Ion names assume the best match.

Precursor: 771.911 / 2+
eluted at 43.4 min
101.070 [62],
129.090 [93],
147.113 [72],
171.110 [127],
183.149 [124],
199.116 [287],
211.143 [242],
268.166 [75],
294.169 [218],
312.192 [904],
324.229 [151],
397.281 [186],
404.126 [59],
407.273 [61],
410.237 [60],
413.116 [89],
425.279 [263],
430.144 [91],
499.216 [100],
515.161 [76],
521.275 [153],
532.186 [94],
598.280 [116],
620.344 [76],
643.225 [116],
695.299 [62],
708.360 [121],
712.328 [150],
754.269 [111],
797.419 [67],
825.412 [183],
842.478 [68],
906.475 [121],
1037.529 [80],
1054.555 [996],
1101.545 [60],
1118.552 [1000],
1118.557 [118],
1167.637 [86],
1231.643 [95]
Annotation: y1 (147.113); y4 (521.275); y5 (620.344); y8 (906.475); y10 (1118.552); y11 (1231.643); b3 (312.192); b4 (425.279); y8-CH4SO (842.478); y10-CH4SO (1054.555); y11-CH4SO (1167.637); a2 (171.110); a4 (397.281); internal PL-CO (183.149); internal PL (211.143); internal PLL (324.229); internal PDSAQ (499.216); internal PDSAQV (598.280); immonium Q (101.070)
Top hit: TPLLPDSAQVNIM[Oxidation]K, probability 45%; else TPILPDSAQVNIM[Oxidation]K, probability 45%
Leucine and isoleucine cannot be told apart here.
Precursor neutral mass: 1541.807 Da

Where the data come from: The analysed material came from Acipenser baerii. Comparative proteomic study of eggs and ovarian fluid collected from the same five hormonally stimulated Siberian sturgeon females in the spawning season. The aim was to characterise the protein composition of both materials and identify differentially abundant proteins and their functions. The peptides come from proteins digested with trypsin. MS used: Orbitrap Exploris 480.